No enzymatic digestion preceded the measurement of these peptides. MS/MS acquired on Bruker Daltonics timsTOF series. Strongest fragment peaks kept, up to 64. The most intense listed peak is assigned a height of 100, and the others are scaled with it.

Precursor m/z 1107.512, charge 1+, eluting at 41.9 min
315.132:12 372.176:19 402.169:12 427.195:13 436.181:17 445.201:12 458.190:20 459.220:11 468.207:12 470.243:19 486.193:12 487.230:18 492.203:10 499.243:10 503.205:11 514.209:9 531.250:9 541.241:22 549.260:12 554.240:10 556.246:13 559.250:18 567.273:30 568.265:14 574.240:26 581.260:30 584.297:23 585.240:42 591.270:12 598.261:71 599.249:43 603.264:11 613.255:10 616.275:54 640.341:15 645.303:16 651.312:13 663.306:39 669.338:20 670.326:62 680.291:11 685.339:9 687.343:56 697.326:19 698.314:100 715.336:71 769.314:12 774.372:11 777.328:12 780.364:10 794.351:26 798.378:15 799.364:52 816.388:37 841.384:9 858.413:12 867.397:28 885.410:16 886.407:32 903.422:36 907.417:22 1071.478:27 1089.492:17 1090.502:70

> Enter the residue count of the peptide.
Length: 10 residues.

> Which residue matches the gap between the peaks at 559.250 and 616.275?
The separation is 57.025, consistent with glycine (G) at residue mass 57.021.

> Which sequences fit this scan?
EALMNGVTSW
Confidence: 0.99
Other contenders: none in contention

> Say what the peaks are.
445.20 -> b4 | 531.25 -> y5-H2O | 541.24 -> b5-H2O | 549.26 -> y5 | 559.25 -> b5 | 598.26 -> b6-H2O | 599.25 -> b6-NH3 | 616.28 -> b6 | 645.30 -> y6-H2O | 663.31 -> y6 | 687.34 -> a7 | 697.33 -> b7-H2O | 698.31 -> b7-NH3 | 715.34 -> b7 | 777.33 -> y7-NH3 | 794.35 -> y7 | 798.38 -> b8-H2O | 799.36 -> b8-NH3 | 816.39 -> b8 | 885.41 -> b9-H2O | 886.41 -> b9-NH3 | 903.42 -> b9 | 907.42 -> y8 | 1089.49 -> prec-H2O | 1090.50 -> prec-NH3

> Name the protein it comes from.
TRPM8 channel-associated factor 1 (TCAF1, Q9Y4C2), residues 9 to 18.

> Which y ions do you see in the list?
y5, y6, y7 and y8.

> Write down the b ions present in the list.
b4, b5, b6, b7, b8 and b9.

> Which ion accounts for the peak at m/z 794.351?
The m/z 794.351 peak is y7, meaning the last 7 residues (MNGVTSW), charge 1+.